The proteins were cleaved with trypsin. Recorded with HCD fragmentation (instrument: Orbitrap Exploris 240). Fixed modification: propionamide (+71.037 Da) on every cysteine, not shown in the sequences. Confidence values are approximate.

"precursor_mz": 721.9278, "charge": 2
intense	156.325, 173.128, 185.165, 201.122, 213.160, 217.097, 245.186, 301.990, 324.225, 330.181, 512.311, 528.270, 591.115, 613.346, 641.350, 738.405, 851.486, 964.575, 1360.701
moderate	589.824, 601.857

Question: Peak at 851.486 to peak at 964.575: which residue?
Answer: Gap of 113.089 observed, consistent with residue mass 113.084 for leucine or isoleucine (L/I).

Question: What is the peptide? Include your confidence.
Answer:
#1 LVAEDIPLLFSLL (near certain)

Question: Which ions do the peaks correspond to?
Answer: {"851.486": "b8", "185.165": "a2", "641.350": "b6", "324.225": "internal IPL", "964.575": "b9", "528.270": "b5", "201.122": "internal SL", "245.186": "y2", "738.405": "b7", "213.160": "b2", "173.128": "internal SL-28"}

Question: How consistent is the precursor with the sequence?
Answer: The error is -1.5 ppm, given a calculated m/z of 721.9289.

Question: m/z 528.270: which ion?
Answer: m/z 528.270 is labelled b5, which refers to the first 5 residues (LVAED), charge 1+.

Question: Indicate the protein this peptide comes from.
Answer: Cytoplasmic dynein 1 heavy chain 1 (Dync1h1, Q9JHU4), residues 2147 to 2159.

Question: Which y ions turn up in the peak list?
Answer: y2.